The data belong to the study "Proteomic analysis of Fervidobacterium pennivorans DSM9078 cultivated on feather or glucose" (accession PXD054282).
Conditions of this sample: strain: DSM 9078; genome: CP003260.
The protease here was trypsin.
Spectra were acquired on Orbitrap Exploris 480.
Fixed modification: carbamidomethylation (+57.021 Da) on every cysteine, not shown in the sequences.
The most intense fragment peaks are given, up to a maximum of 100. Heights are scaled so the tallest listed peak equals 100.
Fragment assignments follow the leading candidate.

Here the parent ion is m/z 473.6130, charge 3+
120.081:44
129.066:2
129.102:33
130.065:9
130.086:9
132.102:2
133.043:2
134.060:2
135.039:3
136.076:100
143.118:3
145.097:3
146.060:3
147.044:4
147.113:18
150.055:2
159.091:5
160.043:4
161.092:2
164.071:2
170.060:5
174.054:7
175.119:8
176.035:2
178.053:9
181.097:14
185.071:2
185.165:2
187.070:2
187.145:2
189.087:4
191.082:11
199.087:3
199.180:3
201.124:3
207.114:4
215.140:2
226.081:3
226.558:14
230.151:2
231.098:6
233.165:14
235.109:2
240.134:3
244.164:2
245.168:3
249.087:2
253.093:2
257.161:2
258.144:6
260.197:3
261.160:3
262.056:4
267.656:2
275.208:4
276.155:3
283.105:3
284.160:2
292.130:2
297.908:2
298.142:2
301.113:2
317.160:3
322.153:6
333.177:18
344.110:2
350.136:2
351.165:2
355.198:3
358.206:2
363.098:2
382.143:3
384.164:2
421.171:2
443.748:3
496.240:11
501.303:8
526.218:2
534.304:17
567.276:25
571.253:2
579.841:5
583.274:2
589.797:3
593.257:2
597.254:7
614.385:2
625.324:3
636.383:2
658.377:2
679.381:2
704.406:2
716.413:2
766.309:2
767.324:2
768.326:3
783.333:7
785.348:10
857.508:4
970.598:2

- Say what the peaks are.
  y1 +K	147.113
y2 +K	275.208
y4 +PE	501.303
y5 +L	614.385
y7 +DK	857.508
y8 +I	970.598
y10++ +ST	579.841
y11++ +L	636.383
b2 +FL	261.160
y1-H2O	129.102
y1-NH3	130.086
a2	233.165
Imm-F	120.081

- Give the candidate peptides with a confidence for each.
  FLSTIDKLPEKK (prob. 99%)

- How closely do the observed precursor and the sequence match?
  The error is -0.6 ppm relative to the theoretical m/z of 473.6133.